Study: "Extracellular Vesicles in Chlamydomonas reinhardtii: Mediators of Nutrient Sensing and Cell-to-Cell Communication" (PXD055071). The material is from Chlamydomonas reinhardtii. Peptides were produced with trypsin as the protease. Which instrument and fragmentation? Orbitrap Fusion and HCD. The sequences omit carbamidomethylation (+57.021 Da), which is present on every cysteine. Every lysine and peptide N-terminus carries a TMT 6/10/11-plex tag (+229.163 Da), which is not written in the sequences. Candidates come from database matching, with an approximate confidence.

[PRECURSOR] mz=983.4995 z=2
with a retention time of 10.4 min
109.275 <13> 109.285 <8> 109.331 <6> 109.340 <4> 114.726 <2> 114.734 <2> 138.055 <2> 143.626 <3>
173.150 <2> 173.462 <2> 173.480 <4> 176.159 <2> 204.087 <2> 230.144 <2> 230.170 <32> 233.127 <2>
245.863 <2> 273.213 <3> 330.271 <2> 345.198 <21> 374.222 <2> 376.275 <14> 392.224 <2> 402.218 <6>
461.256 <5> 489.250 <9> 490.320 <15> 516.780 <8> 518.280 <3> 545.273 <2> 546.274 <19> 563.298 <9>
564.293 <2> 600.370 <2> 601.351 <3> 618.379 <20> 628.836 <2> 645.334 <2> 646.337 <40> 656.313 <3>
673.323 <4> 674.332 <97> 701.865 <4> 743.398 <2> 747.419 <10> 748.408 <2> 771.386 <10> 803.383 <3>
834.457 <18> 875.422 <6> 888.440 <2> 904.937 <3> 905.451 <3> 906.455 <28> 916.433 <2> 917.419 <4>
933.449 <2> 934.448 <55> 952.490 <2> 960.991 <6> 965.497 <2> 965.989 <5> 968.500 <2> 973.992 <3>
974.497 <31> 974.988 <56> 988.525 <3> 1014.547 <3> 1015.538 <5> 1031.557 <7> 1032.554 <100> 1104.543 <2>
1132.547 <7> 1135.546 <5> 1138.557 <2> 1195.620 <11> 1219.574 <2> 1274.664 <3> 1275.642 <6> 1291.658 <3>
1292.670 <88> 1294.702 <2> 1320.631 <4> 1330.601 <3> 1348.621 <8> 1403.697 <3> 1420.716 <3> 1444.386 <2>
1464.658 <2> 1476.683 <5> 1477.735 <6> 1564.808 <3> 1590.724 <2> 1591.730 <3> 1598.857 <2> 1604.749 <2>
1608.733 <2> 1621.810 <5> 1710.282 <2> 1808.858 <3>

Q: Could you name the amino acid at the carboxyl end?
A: Lysine, written K.

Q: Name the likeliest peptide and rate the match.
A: DGSGQPYPTSEQNK - near certain, 99%

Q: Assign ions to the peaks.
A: 230.170 -> tag ion | 345.198 -> b1 | 374.222 -> a2 | 376.275 -> y1 | 402.218 -> b2 | 461.256 -> a3 | 489.250 -> b3 | 490.320 -> y2 | 516.780 -> y7(2+) | 518.280 -> a4 | 546.274 -> b4 | 600.370 -> y3-18 | 601.351 -> y3-17 | 618.379 -> y3 | 646.337 -> a5 | 656.313 -> b5-18 | 674.332 -> b5 | 701.865 -> y10-18(2+) | 747.419 -> y4 | 771.386 -> b6 | 834.457 -> y5 | 906.455 -> a7 | 916.433 -> b7-18 | 917.419 -> b7-17 | 934.448 -> b7 | 974.497 -> precursor-18(2+) | 974.988 -> precursor-17(2+) | 1014.547 -> y7-18 | 1015.538 -> y7-17 | 1032.554 -> y7 | 1132.547 -> b9 | 1195.620 -> y8 | 1219.574 -> b10 | 1274.664 -> y9-18 | 1275.642 -> y9-17 | 1292.670 -> y9 | 1320.631 -> a11 | 1330.601 -> b11-18 | 1348.621 -> b11 | 1403.697 -> y10-17 | 1420.716 -> y10 | 1476.683 -> b12 | 1477.735 -> y11 | 1590.724 -> b13 | 1591.730 -> b13+i | 1621.810 -> y13